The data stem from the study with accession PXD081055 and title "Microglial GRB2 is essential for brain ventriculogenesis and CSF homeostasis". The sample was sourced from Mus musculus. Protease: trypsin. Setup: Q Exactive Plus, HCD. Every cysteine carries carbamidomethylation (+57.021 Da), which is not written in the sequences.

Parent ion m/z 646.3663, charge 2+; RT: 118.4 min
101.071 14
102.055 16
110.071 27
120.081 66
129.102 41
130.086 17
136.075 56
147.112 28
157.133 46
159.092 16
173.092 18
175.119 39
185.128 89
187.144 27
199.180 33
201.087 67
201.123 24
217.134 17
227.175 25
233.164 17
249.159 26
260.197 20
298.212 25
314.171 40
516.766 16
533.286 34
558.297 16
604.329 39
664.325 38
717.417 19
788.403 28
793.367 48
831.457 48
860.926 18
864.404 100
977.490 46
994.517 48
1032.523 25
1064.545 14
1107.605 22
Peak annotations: y1 = 147.112; y2 = 260.197; y5 = 604.329; y6 = 717.417; y7 = 831.457; y8 = 994.517; y9 = 1107.605; b2 = 185.128; b3 = 298.212; y1-H2O = 129.102; y1-NH3 = 130.086; y8-NH3 = 977.490; b5-NH3 = 558.297; a2 = 157.133; imm Q = 101.071; imm Y = 136.075
First choice: LALYNLTQDLK
Estimated confidence: 99%
Modified residues: none; Molecular formula: C59H98N14O18; Calculated monoisotopic mass: 1290.7184 Da; Precursor mass error: -0.2 ppm; Intensity explained: 42%; Bond coverage: 7 of 10; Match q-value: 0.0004; Protein: Glutathione S-transferase LANCL1 (Lancl1, O89112); Species: Mus musculus; Measured neutral mass: 1290.718 Da